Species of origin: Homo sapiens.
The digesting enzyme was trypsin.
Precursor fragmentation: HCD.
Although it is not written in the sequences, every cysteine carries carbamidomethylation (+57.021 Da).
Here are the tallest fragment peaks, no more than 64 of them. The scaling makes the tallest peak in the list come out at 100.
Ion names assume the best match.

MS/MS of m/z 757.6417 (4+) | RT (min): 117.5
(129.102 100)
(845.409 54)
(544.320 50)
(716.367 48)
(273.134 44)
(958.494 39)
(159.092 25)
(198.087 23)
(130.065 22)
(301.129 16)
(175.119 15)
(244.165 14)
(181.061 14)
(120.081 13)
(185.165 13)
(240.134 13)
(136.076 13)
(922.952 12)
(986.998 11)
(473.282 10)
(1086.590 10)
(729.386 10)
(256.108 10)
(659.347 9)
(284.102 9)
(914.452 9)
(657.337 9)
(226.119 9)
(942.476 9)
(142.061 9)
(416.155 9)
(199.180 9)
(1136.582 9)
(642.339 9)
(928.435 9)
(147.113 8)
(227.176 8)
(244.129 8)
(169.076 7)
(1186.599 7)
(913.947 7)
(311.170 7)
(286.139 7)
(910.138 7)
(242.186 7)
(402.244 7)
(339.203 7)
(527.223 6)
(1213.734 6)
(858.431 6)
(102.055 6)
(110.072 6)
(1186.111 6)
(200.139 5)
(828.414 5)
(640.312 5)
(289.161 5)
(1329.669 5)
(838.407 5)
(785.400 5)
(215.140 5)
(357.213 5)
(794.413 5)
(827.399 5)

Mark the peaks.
[(175.119, "y1"), (289.161, "y2"), (402.244, "y3"), (473.282, "y4"), (544.320, "y5"), (659.347, "y6"), (716.367, "y7"), (845.409, "y8"), (958.494, "y9"), (1086.590, "y10"), (1329.669, "y12"), (729.386, "y13^2"), (858.431, "y15^2"), (922.952, "y16^2"), (986.998, "y17^2"), (1136.582, "y20^2"), (1186.111, "y21^2"), (301.129, "b2"), (416.155, "b3"), (657.337, "b5"), (827.399, "y8-18"), (785.400, "y14-17^2"), (913.947, "y16-18^2"), (284.102, "b2-17"), (527.223, "b4-17"), (640.312, "b5-17"), (273.134, "a2"), (242.186, "internal-KL"), (244.129, "internal-DK"), (286.139, "internal-VGE"), (357.213, "internal-DKL"), (102.055, "immonium E"), (159.092, "immonium W"), (914.452, "y16-18^2 isotope")]

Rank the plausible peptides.
NWDKLVGEIKEEEKNEKLEGDAALNR
Estimated probability: 0.99
Alternative assignments: -

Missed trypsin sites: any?
4 left uncut: after K4, K10, K14 and K17.

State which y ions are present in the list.
y1, y2, y3, y4, y5, y6, y7, y8, y9, y10, y12, y13, y15, y16, y17, y20 and y21.

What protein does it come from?
Protein SGT1 homolog (SUGT1, Q9Y2Z0), residues 286 to 311.